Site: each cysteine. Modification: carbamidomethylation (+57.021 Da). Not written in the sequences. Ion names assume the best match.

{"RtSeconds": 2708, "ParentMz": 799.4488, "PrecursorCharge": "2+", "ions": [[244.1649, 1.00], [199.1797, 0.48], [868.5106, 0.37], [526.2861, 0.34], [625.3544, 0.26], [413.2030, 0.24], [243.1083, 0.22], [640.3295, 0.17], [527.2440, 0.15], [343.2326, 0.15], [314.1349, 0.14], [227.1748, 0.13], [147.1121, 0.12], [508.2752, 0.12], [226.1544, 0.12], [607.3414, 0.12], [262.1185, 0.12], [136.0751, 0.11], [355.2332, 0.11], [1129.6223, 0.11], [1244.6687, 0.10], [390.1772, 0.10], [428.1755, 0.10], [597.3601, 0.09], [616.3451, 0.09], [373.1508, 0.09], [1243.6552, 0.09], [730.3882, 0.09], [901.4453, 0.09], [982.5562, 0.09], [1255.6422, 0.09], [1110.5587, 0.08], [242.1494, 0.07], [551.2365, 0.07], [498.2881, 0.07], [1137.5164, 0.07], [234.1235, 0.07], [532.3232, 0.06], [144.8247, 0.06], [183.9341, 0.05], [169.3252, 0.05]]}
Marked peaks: 244.1649 [y2], 199.1797 [a2], 868.5106 [y8], 526.2861 [PSEVL internal], 625.3544 [PSEVLV internal], 413.2030 [PSEV internal], 243.1083 [QN internal], 343.2326 [y3], 314.1349 [PSE internal], 227.1748 [b2], 147.1121 [y1], 226.1544 [y2-H2O], 262.1185 [NF internal], 355.2332 [b3], 1129.6223 [y10], 1244.6687 [y11 M+1], 390.1772 [QNF internal], 428.1755 [NPSE internal], 616.3451 [b5], 1243.6552 [y11], 730.3882 [b6], 982.5562 [y9], 242.1494 [LQ internal], 234.1235 [NF-CO internal]
Interpretation: LLQNFNPSEVLVPK
Chance of being right: 0.99
PTMs: none
Molecular formula: C74H120N18O21
Calculated monoisotopic mass: 1596.8875 Da
Precursor mass error: -2.8 ppm
Share of listed intensity explained: 75%
Bonds covered: 8 of 13
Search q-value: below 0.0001
Source protein: DNA mismatch repair protein MutS (mutS, A5FJ63)
Organism: Flavobacterium johnsoniae
Residues whose order the peaks leave open: P7-L11

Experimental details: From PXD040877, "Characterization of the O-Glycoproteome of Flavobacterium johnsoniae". Sampled organism(s): Flavobacterium johnsoniae UW101. Conditions of this sample: strain: UW101; extract: SDS-PAGE gel bands, trypsin digest. The proteins had been digested by trypsin. Tandem mass spectra were obtained on Orbitrap Fusion Lumos.